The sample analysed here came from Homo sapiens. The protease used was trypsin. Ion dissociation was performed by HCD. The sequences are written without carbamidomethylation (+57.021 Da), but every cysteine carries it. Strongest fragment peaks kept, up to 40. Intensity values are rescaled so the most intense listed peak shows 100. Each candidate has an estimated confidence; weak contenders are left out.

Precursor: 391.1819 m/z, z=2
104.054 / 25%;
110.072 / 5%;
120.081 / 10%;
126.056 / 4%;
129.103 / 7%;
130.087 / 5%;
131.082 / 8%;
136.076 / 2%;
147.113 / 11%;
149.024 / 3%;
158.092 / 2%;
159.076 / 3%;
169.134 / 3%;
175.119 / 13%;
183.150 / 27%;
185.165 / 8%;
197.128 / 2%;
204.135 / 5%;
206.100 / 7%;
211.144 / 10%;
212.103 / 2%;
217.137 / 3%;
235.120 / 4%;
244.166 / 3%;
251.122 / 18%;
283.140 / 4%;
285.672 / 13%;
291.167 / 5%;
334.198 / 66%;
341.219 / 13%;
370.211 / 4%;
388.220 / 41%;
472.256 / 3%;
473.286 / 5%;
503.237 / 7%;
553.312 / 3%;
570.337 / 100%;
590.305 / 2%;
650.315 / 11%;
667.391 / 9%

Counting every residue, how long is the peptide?
Its length is 7 residues.

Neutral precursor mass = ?
That works out to 780.349 Da: (m/z − 1.00728) × 2.

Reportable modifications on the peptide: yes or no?
No.

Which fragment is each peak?
y1 +K 147.11 | y2 +G 204.14 | y3 +S 291.17 | y4 +P 388.22 | y6 +FD 650.32 | y1-18 129.10 | y1-17 130.09 | y4-18 370.21 | a2 251.12 | immonium M 104.05 | immonium F 120.08

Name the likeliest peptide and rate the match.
{"MFDPSGK": "high"}

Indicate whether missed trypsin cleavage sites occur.
No site was missed.

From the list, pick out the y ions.
y1, y2, y3, y4 and y6.

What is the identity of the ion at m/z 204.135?
At m/z 204.135 the ion is y2, which denotes the last 2 residues (GK), charge 1+.